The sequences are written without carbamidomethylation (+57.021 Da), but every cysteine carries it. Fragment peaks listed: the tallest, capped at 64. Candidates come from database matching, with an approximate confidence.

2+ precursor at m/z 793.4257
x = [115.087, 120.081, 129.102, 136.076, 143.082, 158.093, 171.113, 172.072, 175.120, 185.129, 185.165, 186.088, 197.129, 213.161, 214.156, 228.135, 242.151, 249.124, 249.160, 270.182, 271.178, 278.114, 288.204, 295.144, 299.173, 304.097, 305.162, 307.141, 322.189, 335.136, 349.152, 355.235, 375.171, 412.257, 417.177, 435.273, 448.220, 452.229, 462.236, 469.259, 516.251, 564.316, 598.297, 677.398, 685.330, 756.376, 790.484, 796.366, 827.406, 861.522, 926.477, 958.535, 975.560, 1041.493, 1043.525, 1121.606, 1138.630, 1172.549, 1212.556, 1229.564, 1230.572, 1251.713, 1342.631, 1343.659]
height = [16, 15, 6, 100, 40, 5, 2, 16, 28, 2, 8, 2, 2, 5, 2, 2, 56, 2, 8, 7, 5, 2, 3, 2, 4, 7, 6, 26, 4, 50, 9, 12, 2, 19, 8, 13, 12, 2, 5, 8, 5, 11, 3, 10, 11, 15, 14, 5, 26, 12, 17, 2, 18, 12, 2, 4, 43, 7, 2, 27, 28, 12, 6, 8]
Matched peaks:
ion	m/z
y1	175.120
y2	288.204
y3	435.273
y4	564.316
y5	677.398
y6	790.484
y7	861.522
y8	975.560
y9	1138.630
y10	1251.713
b2	172.072
b3	335.136
b4	448.220
b7	796.366
y1-NH3	158.093
y2-NH3	271.178
y8-NH3	958.535
y9-NH3	1121.606
a3	307.141
AL internal	185.129
NA internal	186.088
YN internal	278.114
NAL internal	299.173
YNA internal	349.152
NALI internal	412.257
IYNA internal	462.236
imm(F)	120.081
imm(Y)	136.076
Putative IDs: {"(+43.01)-GAYIYNALIEFIR": 0.99}
Molecular formula: C75H112N18O20
Calculated mass: 1584.8300 Da
Cleavages seen: 11 of 12
Protein: Threonine--tRNA ligase 1, cytoplasmic (TARS1, P26639)
Protein positions: 349-361
Organism: Homo sapiens
Observed mass: 1584.837 Da
Order not shown by the fragments: G1-A2

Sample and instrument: Derived from Homo sapiens. The sample: method: shotgun proteomics, Q Exactive. Enzyme used for proteolysis: trypsin. Ions fragmented via HCD.